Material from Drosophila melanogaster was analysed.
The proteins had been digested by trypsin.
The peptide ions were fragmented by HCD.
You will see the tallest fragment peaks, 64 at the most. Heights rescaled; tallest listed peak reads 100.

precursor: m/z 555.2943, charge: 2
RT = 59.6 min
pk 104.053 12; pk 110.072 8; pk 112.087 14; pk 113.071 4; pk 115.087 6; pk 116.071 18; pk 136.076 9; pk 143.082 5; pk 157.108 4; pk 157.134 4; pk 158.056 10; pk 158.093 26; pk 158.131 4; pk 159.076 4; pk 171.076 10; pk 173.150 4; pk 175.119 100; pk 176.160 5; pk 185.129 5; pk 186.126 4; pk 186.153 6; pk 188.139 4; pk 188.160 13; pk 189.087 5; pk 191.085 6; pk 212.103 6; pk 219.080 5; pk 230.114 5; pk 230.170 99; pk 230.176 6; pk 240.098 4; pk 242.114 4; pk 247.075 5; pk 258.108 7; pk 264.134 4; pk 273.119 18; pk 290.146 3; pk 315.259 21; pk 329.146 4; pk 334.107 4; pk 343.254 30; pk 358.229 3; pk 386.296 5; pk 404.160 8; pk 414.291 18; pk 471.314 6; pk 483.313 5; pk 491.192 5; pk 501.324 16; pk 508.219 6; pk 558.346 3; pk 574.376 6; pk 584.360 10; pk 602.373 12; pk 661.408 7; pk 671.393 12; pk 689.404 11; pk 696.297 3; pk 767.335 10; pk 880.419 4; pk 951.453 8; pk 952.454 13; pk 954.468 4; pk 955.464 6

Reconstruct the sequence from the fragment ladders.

Precursor m/z = 555.2943, charge = 2+, neutral mass = 1108.574 Da.

y ladder as read from the C-terminus, with water plus a proton (19.018) as the base:
y1 175.119: +156.101 = R
y2 290.146: +115.027 = D
y4 508.219: +218.073 = tentatively A + M(+15.99), or M + S, order unknown
y6 696.297: +188.078 = tentatively G + M, or S + T, order unknown
y7 767.335: +71.038 = A
End of the y ladder to MH+: 342.25 = L/I with the terminal +229.16

b fragments, read from the N-terminus, starting with one proton (1.007):
b1 343.254: +342.247 = L/I with the terminal +229.16
b2 414.291: +71.037 = A
b3 501.324: +87.033 = S
b4 602.373: +101.049 = T
b5 689.404: +87.031 = S
Subtract the last b ion from the whole peptide (MH+, less water): 402.17 = a gap, not read here

Between the cleavages of b 689.404 and y 290.146, by the precursor mass: 131.04 = M

Assigned peptide (tmt)-LASTSMDR, theoretical mass 1108.575 Da. The mass differences alone cannot distinguish L from I.

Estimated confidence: secure
Annotation:
104.053,imm(M)
112.087,imm(R-NH3)
157.108,y1-H2O
158.093,y1-NH3
159.076,internal-AS
171.076,internal-ST-H2O
175.119,y1
189.087,internal-ST
191.085,internal-SM-CO
219.080,internal-SM
230.170,whole tag
247.075,internal-MD
273.119,y2-NH3
290.146,y2
315.259,a1
334.107,internal-SMD
343.254,b1
386.296,a2
404.160,y3-NH3
414.291,b2
483.313,b3-H2O
491.192,y4-NH3
501.324,b3
508.219,y4
574.376,a4
584.360,b4-H2O
602.373,b4
661.408,a5
671.393,b5-H2O
689.404,b5
696.297,y6
767.335,y7